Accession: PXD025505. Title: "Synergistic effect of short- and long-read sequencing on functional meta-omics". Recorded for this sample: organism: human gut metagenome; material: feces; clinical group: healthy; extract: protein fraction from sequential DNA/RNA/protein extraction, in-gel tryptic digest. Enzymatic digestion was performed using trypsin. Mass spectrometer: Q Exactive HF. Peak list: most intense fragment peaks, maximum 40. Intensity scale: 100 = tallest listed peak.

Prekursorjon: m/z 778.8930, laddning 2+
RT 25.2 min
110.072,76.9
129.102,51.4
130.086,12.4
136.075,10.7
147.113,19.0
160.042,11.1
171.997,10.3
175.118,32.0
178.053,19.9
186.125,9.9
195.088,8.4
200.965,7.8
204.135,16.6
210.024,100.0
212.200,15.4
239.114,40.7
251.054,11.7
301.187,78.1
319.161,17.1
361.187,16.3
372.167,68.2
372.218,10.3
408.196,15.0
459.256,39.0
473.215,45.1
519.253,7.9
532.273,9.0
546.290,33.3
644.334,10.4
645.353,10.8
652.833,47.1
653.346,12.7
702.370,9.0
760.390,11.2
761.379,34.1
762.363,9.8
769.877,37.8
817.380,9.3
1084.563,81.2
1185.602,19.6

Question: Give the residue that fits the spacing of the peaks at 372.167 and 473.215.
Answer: A difference of 101.048 is observed; it matches threonine (T), residue mass 101.048.

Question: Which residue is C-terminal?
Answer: Lysine (K).

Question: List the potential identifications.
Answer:
  YAHTPVADGVSPSAGK - 0.99

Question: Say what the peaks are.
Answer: 147.113: y1, 204.135: y2, 459.256: y5, 546.290: y6, 645.353: y7, 1084.563: y12, 1185.602: y13, 372.167: b3, 473.215: b4, 129.102: y1-H2O, 130.086: y1-NH3, 186.125: y2-H2O, 652.833: y14-H2O²⁺, 769.877: prec-H2O²⁺, 239.114: internal HT, 110.072: imm. H, 136.075: imm. Y

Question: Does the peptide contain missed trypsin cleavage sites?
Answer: None present.

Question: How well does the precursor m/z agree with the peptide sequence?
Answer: From the calculated m/z, 778.8888, an error of +5.4 ppm follows.